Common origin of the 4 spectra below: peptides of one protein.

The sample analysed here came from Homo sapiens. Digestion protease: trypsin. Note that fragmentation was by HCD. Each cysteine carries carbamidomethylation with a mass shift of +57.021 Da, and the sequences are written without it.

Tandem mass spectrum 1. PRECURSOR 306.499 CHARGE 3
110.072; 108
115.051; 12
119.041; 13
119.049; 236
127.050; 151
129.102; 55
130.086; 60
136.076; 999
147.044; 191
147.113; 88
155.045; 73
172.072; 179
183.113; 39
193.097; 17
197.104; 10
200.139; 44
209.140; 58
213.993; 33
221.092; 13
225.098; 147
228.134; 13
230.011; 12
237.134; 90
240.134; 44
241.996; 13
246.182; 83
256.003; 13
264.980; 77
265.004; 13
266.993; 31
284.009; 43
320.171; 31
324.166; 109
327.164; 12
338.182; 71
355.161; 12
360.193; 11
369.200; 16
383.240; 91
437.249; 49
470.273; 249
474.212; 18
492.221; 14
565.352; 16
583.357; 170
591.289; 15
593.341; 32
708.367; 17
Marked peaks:
m/z 110.072: imm. H
m/z 129.102: y1-H2O
m/z 130.086: y1-NH3
m/z 136.076: imm. Y
m/z 147.113: y1
m/z 172.072: internal-GN
m/z 193.097: a2
m/z 197.104: internal-SH-CO
m/z 200.139: internal-NL-CO
m/z 209.140: internal-HV-CO
m/z 221.092: b2
m/z 225.098: internal-SH
m/z 228.134: internal-NL
m/z 237.134: internal-HV
m/z 246.182: y2
m/z 320.171: internal-LSH-H2O
m/z 324.166: internal-SHV
m/z 338.182: internal-LSH
m/z 369.200: y7-NH3++
m/z 383.240: y3
m/z 437.249: internal-LSHV
m/z 470.273: y4
m/z 565.352: y5-H2O
m/z 583.357: y5
Shortlist:
1. YGNLSHVK: 0.99

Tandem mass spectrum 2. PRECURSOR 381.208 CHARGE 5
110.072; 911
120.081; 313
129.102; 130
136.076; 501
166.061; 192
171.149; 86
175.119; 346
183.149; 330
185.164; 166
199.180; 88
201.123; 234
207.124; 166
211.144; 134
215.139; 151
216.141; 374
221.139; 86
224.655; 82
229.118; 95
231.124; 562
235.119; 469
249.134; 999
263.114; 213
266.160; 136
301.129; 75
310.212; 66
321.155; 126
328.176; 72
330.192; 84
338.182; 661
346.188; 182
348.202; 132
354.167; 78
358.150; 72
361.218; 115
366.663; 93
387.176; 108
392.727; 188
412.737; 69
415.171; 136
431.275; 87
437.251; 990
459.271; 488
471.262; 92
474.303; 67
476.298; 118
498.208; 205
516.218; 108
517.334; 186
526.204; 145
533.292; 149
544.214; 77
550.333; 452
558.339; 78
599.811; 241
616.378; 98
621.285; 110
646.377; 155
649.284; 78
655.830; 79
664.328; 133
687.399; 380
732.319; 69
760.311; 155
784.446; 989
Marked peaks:
m/z 110.072: imm. H
m/z 136.076: imm. Y
m/z 175.119: y1
m/z 183.149: internal-PL-CO
m/z 201.123: internal-VE-CO
m/z 207.124: internal-HP-CO
m/z 211.144: internal-PL
m/z 229.118: internal-VE
m/z 235.119: internal-HP
m/z 249.134: b2-NH3
m/z 266.160: b2
m/z 301.129: internal-YH
m/z 310.212: internal-PLV
m/z 321.155: y2-NH3
m/z 328.176: y14^5
m/z 338.182: y2
m/z 346.188: b3-NH3
m/z 348.202: internal-HPL
m/z 358.150: internal-GYH
m/z 392.727: y6++
m/z 415.171: internal-GGYH
m/z 437.251: y3
m/z 459.271: b4-NH3
m/z 476.298: b4
m/z 550.333: y4
m/z 558.339: b5-NH3
m/z 599.811: y10++
m/z 664.328: y11++
m/z 687.399: y5
m/z 784.446: y6
Shortlist:
1. KHPLVEGGYHPHIVYR: 0.99

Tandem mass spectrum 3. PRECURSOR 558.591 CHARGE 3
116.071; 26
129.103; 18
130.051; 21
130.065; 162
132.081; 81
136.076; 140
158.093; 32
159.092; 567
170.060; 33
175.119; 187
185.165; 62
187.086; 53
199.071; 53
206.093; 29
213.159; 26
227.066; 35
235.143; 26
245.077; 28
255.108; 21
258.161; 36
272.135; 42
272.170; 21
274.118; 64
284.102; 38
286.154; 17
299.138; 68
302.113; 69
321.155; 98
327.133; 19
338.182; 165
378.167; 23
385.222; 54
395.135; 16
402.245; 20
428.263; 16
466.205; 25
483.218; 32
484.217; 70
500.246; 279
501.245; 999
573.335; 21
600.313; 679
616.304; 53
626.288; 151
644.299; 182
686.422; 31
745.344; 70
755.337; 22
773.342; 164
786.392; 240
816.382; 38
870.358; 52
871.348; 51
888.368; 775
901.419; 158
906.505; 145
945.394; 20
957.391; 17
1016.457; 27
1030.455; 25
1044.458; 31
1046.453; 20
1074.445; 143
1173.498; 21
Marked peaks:
m/z 136.076: imm. Y
m/z 158.093: y1-NH3
m/z 159.092: imm. W
m/z 175.119: y1
m/z 227.066: internal-ED-H2O
m/z 245.077: internal-ED
m/z 255.108: b2-NH3
m/z 258.161: internal-WV-CO
m/z 272.135: b2
m/z 274.118: internal-DW-CO
m/z 286.154: internal-WV
m/z 299.138: internal-YY-CO
m/z 302.113: internal-DW
m/z 321.155: y2-NH3
m/z 327.133: internal-YY
m/z 338.182: y2
m/z 378.167: b7-H2O++
m/z 385.222: b3
m/z 483.218: b4-NH3
m/z 484.217: y3-NH3
m/z 500.246: b4
m/z 501.245: y3
m/z 600.313: y4
m/z 616.304: a6
m/z 626.288: b6-H2O
m/z 644.299: b6
m/z 745.344: a7
m/z 755.337: b7-H2O
m/z 773.342: b7
m/z 786.392: y5
m/z 870.358: b8-H2O
m/z 871.348: b8-NH3
m/z 888.368: b8
m/z 901.419: y6
m/z 1030.455: y7
m/z 1046.453: a9
m/z 1074.445: b9
Shortlist:
1. RDLDGSEDWVYYR: 0.99

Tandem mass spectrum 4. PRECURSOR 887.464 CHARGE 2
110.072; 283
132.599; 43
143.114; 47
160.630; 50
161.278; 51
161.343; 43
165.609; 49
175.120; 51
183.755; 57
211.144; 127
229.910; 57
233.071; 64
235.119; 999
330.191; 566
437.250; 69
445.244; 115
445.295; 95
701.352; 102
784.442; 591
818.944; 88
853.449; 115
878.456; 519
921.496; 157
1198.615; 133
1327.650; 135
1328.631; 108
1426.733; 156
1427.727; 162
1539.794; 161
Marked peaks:
m/z 110.072: imm. H
m/z 175.120: y1
m/z 211.144: internal-PL
m/z 235.119: b2
m/z 330.191: b3-H2O
m/z 437.250: y3
m/z 784.442: y6
m/z 818.944: y14++
m/z 878.456: precursor-H2O++
m/z 921.496: y7
m/z 1198.615: y10
m/z 1327.650: y11
m/z 1426.733: y12
m/z 1427.727: y12 13C
m/z 1539.794: y13
Shortlist:
1. HPLVEGGYHPHIVYR: 0.99

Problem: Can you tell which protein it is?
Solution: A disintegrin and metalloproteinase with thrombospondin motifs 12 (ADAMTS12, P58397).